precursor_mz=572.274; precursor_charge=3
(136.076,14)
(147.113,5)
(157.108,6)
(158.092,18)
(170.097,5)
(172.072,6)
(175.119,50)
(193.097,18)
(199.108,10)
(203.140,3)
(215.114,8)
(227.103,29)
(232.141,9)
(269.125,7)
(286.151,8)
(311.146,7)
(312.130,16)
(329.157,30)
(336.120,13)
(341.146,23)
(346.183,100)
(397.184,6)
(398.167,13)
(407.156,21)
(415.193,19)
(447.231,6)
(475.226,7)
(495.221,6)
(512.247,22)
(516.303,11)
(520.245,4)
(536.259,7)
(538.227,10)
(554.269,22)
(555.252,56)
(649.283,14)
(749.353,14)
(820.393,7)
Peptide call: [+57.0215]-YDALEVFAGSGTSGQR
Confidence: 0.70
Runners-up: none
Measured neutral mass: 1713.800 Da
Fragment matches: Y immonium = 136.076 | y1-H2O = 157.108 | y1-NH3 = 158.092 | y1 = 175.119 | a1 = 193.097 | y4-H2O^2 = 215.114 | y2-NH3 = 286.151 | b2 = 336.120 | b3 = 407.156 | y4 = 447.231 | y10-H2O^2 = 475.226 | b4 = 520.245 | b5 = 649.283 | y8 = 749.353 | y9 = 820.393

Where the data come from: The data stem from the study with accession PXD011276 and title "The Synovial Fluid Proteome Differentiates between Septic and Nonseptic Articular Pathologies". The sample derives from Equus caballus. The sample: material: synovial fluid; health: healthy; collection: post mortem, abattoir; extract: ProteoMiner low-abundance protein enrichment, on-bead tryptic digest. The digesting enzyme was trypsin. Run on Q Exactive.